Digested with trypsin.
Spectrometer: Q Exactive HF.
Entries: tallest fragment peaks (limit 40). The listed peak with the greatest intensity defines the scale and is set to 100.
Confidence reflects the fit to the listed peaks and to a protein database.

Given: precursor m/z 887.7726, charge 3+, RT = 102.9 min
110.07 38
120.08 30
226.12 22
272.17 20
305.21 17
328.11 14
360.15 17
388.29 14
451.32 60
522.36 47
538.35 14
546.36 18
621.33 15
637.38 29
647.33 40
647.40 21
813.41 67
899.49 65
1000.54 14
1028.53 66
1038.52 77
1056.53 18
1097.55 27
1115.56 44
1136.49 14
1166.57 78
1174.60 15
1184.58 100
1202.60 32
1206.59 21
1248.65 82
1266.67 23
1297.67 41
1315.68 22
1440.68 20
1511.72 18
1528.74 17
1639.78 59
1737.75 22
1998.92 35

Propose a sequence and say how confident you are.
- (+304.21)-LQTHDESSLPLPQPS(+79.97)PFMPR - firm

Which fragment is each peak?
mz,ion
110.07,imm(H)
120.08,imm(F)
226.12,int PQ
272.17,y2
305.21,cleaved tag
546.36,b2
647.33,y5
647.40,b3
813.41,y7-H3PO4
899.49,b5
1000.54,a6
1028.53,b6
1038.52,y9-H3PO4
1056.53,b16^2
1097.55,b7-H2O
1115.56,b7
1136.49,y9
1174.60,a8
1184.58,b8-H2O
1202.60,b8
1248.65,y11-H3PO4
1297.67,b9-H2O
1315.68,b9
1528.74,y13-H2O